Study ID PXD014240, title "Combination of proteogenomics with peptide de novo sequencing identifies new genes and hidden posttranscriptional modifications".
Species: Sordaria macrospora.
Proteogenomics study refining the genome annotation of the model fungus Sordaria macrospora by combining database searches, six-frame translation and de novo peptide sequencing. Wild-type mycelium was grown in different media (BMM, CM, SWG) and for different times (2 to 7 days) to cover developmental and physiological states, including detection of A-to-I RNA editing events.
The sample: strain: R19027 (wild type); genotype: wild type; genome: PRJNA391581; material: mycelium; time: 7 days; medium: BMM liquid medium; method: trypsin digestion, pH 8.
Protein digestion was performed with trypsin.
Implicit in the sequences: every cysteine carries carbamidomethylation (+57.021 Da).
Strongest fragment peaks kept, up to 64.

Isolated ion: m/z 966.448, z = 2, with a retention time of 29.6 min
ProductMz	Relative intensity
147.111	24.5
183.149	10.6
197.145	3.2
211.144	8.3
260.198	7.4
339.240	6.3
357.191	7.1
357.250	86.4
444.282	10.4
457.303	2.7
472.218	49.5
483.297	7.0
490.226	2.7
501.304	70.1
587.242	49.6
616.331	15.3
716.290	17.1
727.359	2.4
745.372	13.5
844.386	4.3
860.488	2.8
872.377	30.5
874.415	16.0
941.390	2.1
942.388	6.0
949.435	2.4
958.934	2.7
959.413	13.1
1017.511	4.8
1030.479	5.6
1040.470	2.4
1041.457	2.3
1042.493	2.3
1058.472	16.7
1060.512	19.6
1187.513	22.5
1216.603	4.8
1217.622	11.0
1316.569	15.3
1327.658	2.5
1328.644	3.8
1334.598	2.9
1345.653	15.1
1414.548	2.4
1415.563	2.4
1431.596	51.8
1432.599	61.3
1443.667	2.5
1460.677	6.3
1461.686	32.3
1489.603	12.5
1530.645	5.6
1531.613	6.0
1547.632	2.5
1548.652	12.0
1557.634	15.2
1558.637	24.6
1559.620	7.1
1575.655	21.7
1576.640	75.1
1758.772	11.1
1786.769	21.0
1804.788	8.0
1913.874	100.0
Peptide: RAEDDEGVSVEEDGSPLK, high, 99%
Mods: none | Intensity explained: 71% | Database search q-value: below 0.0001 | Source protein: Alpha-mannosidase (SMACR_00353, A0A8S8ZHH8) | Residues: 1000-1017 | Neutral mass: 1930.881 Da | Residues the ladder does not order: R1-E3, G7-V8
Interpreted peaks: 357.250 = y3+; 501.304 = y5+; 1432.599 = b13+ M+1; 1431.596 = b13+; 587.242 = b5+; 472.218 = b4+; 872.377 = b8+; 1558.637 = b15-NH3+; 147.111 = y1+; 1187.513 = b11+; 1575.655 = b15+; 1060.512 = y10+; 716.290 = b6+; 1058.472 = b10+; 874.415 = y8+; 1316.569 = b12+; 616.331 = y6+; 1557.634 = b15-H2O+; 1345.653 = y13+; 745.372 = y7+; 959.413 = b9+; 1758.772 = y17-NH3+; 183.149 = PL-CO internal; 444.282 = y4+; 211.144 = PL internal; 260.198 = y2+; 357.191 = b3+; 483.297 = y5-H2O+; 339.240 = y3-H2O+; 1460.677 = y14+; 942.388 = b9-NH3+; 1030.479 = a10+; 1216.603 = y12+; 844.386 = a8+; 1328.644 = y13-NH3+; 1443.667 = y14-NH3+; 1327.658 = y13-H2O+; 1415.563 = b13-NH3+ M+1; 727.359 = y7-H2O+; 1414.548 = b13-NH3+; 1040.470 = b10-H2O+; 1041.457 = b10-NH3+; 1042.493 = y10-H2O+; 941.390 = b9-H2O+